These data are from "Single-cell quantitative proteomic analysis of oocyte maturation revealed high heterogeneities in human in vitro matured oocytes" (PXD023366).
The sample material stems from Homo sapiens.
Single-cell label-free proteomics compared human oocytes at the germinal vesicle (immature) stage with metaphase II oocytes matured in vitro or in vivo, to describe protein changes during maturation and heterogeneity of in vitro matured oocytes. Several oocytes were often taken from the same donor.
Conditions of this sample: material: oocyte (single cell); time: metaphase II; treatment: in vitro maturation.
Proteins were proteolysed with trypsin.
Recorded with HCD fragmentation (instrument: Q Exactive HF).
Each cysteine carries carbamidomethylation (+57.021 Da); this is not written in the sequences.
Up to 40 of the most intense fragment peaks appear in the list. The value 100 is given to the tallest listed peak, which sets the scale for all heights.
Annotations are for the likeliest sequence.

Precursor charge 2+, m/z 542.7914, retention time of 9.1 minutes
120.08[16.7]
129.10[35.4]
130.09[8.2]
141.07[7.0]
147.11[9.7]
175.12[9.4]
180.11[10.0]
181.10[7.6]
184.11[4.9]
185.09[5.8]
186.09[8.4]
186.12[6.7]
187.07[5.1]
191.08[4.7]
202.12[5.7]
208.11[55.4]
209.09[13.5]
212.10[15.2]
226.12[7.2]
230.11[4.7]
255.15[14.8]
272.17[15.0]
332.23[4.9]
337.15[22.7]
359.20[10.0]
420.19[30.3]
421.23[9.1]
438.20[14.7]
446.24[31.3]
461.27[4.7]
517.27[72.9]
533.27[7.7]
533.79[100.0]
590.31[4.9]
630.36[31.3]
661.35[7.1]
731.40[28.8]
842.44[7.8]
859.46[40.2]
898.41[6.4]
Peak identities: {"175.12": "y1 +R", "272.17": "y2 +P", "359.20": "y3 +S", "446.24": "y4 +S", "517.27": "y5 +A", "630.36": "y6 +L", "731.40": "y7 +T", "859.46": "y8 +Q", "226.12": "b2 +QP", "255.15": "y2-NH3", "842.44": "y8-NH3", "421.23": "y8-H2O^2", "208.11": "b2-H2O", "209.09": "b2-NH3", "337.15": "b3-NH3", "438.20": "b4-NH3", "533.79": "precursor-H2O^2", "185.09": "internal-SP", "202.12": "internal-QT-CO", "212.10": "internal-QT-H2O", "230.11": "internal-QT"}
Candidates: {"QPQTLASSPR": "almost certain, 99%"}
Elemental formula: C45H77N15O16 | Precursor mass error: +0.9 ppm | Backbone bonds with an ion: 8 of 9 | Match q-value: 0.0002 | Source protein: Astacin-like metalloendopeptidase (ASTL, Q6HA08) | Protein's organism: Homo sapiens | Neutral mass: 1083.568 Da | Order not shown by the fragments: Q1-P2
Probable second peptide in the scan: ADDKETCFAEEGKK/3 at m/z 543.25, with y1 147.11, b2 187.07, y3 332.23, y4 461.27, y5 590.31, y6 661.35